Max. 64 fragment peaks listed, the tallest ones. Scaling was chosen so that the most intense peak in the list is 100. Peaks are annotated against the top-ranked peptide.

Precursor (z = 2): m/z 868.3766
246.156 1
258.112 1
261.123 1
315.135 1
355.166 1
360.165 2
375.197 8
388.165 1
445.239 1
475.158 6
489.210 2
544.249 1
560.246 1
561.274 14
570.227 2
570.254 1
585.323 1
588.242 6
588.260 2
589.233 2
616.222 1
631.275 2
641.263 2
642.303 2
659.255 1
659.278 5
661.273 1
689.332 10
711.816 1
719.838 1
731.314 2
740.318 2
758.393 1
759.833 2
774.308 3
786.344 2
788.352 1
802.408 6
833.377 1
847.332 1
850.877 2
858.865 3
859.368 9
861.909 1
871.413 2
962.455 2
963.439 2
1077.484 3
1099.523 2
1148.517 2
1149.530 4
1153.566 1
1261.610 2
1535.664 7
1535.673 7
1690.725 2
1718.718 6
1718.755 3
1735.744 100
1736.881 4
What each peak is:
246.156: y2
375.197: y3
561.274: y4
689.332: y5
802.408: y6
962.455: y7
1077.484: y8
1148.517: y9
1261.610: y10
1535.673: y13
258.112: b3
315.135: b4
475.158: b5
588.242: b6
659.278: b7
774.308: b8
544.249: y4-NH3
731.314: y12-NH3++
759.833: y13-NH3++
570.227: b6-H2O
641.263: b7-H2O
560.246: a6
859.368: prec-H2O++
1735.744: prec
388.165: int(GGC[+57.0215]L)
588.260: int(C[+57.0215]LQW)
Proposed sequence: AEGGC[+57.0215]LADC[+57.0215]LQWEAR
Est. probability: 0.99
Modifications: carbamidomethylation on C5 and carbamidomethylation on C9 | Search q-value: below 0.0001 | Protein match: Two component regulator propeller domain protein (Amuc_0371, B2UN98) | Protein's organism: Akkermansia muciniphila | Observed mass: 1734.739 Da | Residues the ladder does not order: A1-E2, A14-R15

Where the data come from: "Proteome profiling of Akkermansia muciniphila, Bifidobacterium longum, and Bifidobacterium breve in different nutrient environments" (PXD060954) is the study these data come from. Organism: Akkermansia muciniphila ATCC BAA-835. Recorded for this sample: strain: ATCC BAA-835; treatment: monoculture; medium: BHI base medium; material: cell pellet; time: 24 h. enzyme=trypsin. Measured on timsTOF Pro.